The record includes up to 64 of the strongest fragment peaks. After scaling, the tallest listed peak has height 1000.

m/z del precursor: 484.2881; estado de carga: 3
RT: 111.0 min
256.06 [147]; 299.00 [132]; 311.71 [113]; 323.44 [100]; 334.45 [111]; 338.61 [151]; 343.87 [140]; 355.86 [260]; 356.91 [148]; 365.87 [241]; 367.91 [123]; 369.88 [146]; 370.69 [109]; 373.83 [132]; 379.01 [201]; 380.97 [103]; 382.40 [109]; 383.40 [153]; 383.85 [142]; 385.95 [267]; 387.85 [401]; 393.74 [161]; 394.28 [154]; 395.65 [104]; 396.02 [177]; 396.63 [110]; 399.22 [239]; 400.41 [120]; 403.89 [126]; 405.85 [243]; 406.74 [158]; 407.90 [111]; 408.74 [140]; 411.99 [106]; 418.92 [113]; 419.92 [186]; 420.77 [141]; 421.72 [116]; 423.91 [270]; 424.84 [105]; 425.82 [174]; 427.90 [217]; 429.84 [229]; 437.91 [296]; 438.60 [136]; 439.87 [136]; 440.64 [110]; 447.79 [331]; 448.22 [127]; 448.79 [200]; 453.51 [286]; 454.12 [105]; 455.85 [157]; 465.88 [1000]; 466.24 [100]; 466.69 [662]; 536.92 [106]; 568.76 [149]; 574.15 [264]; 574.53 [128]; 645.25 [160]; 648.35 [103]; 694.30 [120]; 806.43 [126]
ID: RIPALAALAGGIGDR, 0.90
Share of listed intensity explained: 6%
Backbone bonds with an ion: 2 of 14
Protein match: Carbon monoxide dehydrogenase homolog, medium chain (coxM1, Q0KEI4)
Precursor neutral mass: 1449.842 Da
Residues the ladder does not order: R1-L8, G10-R15
Peak identities: b8++ (403.89) | y6+ (574.15) | y7+ (645.25) | b8+ (806.43)

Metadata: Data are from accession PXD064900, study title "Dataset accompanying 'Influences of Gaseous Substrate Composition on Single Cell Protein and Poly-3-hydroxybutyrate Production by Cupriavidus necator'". Sample: Cupriavidus necator H16. Sample details: strain: H16 (ATCC 17699); material: cell pellet; medium: defined minimal medium DSM 55 modified. The proteins had been digested by trypsin. The instrument used was Orbitrap Fusion Lumos. Fragment tolerance: 0.5 m/z.